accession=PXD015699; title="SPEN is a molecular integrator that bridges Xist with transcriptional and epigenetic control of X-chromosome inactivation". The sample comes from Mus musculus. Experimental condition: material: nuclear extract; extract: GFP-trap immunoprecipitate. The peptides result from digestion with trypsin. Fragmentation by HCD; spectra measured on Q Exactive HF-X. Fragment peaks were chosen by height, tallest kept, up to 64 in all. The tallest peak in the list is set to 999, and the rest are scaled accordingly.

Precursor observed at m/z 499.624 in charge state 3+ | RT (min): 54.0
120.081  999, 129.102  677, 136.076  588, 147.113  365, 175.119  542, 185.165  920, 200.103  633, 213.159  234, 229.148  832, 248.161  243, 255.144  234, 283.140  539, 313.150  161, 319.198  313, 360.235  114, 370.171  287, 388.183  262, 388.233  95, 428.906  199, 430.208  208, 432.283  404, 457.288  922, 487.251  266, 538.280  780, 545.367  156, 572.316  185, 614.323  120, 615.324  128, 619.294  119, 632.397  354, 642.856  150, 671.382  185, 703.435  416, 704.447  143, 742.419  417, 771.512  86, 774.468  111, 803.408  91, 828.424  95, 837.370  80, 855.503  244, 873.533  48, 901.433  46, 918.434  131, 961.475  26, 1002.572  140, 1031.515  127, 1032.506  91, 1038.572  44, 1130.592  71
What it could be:
1. IVPGQFLAVDPKGR (confidence 0.99)
Mods: none
Molecular formula: C69H113N19O18
Explained intensity: 47%
Cleavages seen: 9 of 13
Neutral mass: 1495.850 Da
Stretches of unproven order: I1-V2, P3-Q5, K12-G13
Annotation: imm F (120.081) | y1 (175.119) | a2 (185.165) | b2 (213.159) | y4(2+) (229.148) | PGQ internal (283.140) | y3 (360.235) | y12(3+) (428.906) | PGQF internal (430.208) | y4 (457.288) | y5 (572.316) | y12(2+) (642.856) | y6 (671.382) | y7 (742.419) | y8 (855.503) | y9 (1002.572)